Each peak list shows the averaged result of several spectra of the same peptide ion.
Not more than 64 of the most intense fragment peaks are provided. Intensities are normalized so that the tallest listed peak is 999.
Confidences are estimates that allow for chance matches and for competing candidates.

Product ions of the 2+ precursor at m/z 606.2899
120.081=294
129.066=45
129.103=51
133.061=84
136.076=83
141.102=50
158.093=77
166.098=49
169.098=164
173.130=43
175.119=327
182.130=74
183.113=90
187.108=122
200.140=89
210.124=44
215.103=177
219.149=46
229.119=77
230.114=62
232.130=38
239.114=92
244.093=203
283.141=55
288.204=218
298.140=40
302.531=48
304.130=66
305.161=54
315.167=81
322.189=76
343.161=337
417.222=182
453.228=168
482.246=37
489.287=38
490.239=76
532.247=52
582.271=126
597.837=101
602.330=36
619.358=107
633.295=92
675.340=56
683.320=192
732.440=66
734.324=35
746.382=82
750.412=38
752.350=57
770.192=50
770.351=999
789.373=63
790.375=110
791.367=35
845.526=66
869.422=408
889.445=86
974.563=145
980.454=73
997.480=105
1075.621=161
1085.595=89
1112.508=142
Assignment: VDQVSTEMFR (very strong, 99%)
Mods: none
Formula: C51H82N14O18S
Ion assignments: 120.081 imm F, 158.093 y1-NH3, 175.119 y1, 187.108 a2, 215.103 b2, 244.093 internal-DQ, 305.161 y2-NH3, 315.167 a3, 322.189 y2, 343.161 b3, 453.228 y3, 490.239 y8-H2O++, 582.271 y4, 683.320 y5, 770.351 y6, 869.422 y7, 980.454 y8-NH3, 997.480 y8, 1112.508 y9

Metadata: Derived from Escherichia coli. The experiment used HCD for fragmentation.